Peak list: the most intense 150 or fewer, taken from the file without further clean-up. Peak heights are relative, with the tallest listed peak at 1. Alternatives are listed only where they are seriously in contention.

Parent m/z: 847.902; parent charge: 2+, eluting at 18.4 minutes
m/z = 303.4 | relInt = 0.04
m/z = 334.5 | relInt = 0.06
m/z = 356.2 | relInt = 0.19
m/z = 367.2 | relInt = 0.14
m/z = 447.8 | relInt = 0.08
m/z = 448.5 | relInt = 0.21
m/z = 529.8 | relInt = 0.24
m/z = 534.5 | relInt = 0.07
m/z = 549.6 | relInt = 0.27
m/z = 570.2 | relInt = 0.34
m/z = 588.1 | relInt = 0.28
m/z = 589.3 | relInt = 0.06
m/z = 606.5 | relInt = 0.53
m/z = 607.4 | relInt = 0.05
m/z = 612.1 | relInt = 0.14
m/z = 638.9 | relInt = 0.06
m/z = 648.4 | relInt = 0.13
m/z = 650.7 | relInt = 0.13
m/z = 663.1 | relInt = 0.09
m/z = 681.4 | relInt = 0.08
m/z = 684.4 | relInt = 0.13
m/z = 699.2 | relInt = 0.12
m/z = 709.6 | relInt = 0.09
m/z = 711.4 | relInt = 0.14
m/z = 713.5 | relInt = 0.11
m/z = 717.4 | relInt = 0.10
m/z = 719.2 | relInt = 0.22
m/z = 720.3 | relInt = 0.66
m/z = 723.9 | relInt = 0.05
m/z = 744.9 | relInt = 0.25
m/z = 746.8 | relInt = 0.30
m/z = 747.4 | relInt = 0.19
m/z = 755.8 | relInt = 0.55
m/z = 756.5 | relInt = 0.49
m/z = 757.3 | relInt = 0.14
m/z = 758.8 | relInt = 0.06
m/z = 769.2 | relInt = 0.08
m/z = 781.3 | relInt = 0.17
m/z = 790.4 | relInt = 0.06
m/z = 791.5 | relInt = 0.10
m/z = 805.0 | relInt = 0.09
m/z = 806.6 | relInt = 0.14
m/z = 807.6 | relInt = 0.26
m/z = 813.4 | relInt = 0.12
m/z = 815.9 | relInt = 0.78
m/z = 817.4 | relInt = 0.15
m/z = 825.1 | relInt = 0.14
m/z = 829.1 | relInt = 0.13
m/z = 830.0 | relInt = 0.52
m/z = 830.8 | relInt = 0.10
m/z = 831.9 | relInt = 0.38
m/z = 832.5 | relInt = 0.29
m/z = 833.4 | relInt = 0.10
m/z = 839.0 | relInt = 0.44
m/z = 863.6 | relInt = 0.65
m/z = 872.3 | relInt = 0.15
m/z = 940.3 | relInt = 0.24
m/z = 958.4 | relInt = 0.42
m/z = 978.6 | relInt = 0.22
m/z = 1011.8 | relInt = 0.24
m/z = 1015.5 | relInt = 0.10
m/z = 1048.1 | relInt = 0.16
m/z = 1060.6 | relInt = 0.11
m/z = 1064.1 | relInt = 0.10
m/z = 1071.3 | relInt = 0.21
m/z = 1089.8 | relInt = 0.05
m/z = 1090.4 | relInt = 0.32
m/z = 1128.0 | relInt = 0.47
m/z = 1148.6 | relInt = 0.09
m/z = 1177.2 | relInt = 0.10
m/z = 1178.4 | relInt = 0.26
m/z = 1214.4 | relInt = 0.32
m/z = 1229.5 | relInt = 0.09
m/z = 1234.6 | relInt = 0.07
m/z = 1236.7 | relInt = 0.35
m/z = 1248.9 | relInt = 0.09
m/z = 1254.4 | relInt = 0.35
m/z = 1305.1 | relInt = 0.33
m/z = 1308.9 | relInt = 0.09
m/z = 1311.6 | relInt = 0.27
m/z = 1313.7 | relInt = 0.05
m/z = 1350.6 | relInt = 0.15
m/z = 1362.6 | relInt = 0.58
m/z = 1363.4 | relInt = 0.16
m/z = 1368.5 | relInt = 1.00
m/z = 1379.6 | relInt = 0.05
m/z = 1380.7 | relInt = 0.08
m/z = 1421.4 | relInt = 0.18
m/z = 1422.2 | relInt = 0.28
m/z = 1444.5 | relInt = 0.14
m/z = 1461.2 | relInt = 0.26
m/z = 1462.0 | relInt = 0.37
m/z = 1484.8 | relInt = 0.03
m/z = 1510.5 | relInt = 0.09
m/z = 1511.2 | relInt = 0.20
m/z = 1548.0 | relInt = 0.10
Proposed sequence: IAAAGGM[Oxidation]EDGSIGTDVSK 99%
Elemental formula: C68H115N19O29S
Calculated mass: 1693.7829 Da
Intensity explained: 40%
Backbone bonds with an ion: 14 of 17
Protein: phosphoenolpyruvate--glycerone phosphotransferase (dhaM_1, A0A1F2PMS7)
Neutral mass: 1693.789 Da
Residues whose order the peaks leave open: S11-I12, V16-K18
Annotated peaks: 448.5 is y4 | 549.6 is y5 +T | 606.5 is y6 +G | 806.6 is y8 +SI | 863.6 is y9 +G | 978.6 is y10 +D | 1254.4 is y12 +M[Oxidation]E | 1311.6 is y13 +G | 1368.5 is y14 +G | 720.3 is y15++ +A | 1510.5 is y16 +A | 755.8 is y16++ | 791.5 is y17++ +A | 588.1 is b7 | 717.4 is b8 +E | 832.5 is b9 +D | 1362.6 is b15 | 1350.6 is y14-H2O | 570.2 is b7-H2O | 958.4 is b11-H2O | 1229.5 is b14-H2O | 356.2 is a5 | 839.0 is p-H2O++ | 607.4 is y6 isotope | 833.4 is b9 isotope | 1363.4 is b15 isotope

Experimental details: Species in the dataset: Acetobacterium wieringae and Anaerotignum neopropionicum DSM 3847. Experimental condition: strain: Acetobacterium wieringae strain JM + Anaerotignum neopropionicum DSM 3847; material: cell pellet; treatment: carbon monoxide with 20 mM acetate; medium: basal medium with 1 mM formate, 0.1 g/L yeast extract, 20 mM acetate, CO/N2/CO2 (50:30:20) headspace; time: day 15; extract: SDS lysate, in-gel trypsin digest; fraction: gel slice 4. Digestion was done with trypsin. MS/MS on LTQ Orbitrap, fragmentation by CID. Fragments were measured at unit resolution, so match them within 0.5 m/z.